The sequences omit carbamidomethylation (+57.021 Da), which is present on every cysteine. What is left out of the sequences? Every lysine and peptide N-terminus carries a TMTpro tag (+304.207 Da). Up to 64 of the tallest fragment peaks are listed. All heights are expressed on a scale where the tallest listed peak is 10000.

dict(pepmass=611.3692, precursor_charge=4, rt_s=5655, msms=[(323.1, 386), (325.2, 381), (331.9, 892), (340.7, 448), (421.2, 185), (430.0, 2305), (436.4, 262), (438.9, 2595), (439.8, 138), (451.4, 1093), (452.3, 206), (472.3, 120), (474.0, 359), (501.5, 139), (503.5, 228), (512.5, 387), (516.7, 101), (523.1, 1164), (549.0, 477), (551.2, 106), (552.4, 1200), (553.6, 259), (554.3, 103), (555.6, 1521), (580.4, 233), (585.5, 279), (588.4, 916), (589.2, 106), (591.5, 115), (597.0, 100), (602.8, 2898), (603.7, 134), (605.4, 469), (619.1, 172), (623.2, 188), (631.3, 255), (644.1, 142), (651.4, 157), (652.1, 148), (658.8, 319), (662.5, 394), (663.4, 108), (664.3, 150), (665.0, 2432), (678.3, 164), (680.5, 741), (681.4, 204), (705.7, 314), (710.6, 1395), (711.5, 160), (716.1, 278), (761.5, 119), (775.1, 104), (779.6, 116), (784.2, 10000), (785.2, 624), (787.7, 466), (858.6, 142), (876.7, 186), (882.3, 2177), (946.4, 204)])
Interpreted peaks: 451.4 = y1; 552.4 = y2; 680.5 = y3; 438.9 = y5++; 512.5 = y6++; 549.0 = b4++; 605.4 = b5++; 710.6 = b7++; 784.2 = b8++; 882.3 = b10++; 662.5 = y3-H2O; 665.0 = y9-H2O++; 452.3 = y1 isotope; 553.6 = y2 isotope; 663.4 = y3-H2O isotope; 681.4 = y3 isotope
Leading candidate: KDEDIPLFPVQTK
Estimated confidence: very strong, 99%
Other possibilities: -
Modified residues: only the fixed ones
Formula: C94[13C]21H187N19[15N]6O31
Share of listed intensity explained: 57%
Cleavages seen: 7 of 12
Protein: ATP-dependent RNA helicase DDX24 (DDX24, Q9GZR7)
Residues: 708-720
Residues whose order the peaks leave open: K1-D4, P6-L7, P9-V10

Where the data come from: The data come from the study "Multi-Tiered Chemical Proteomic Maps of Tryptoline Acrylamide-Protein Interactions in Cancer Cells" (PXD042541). The sample material stems from Homo sapiens. Sample conditions: strain: Ramos; material: cells. The protease used was trypsin. The technique used to fragment the peptides was CID. The fragment scans are low resolution (about ±0.5 m/z).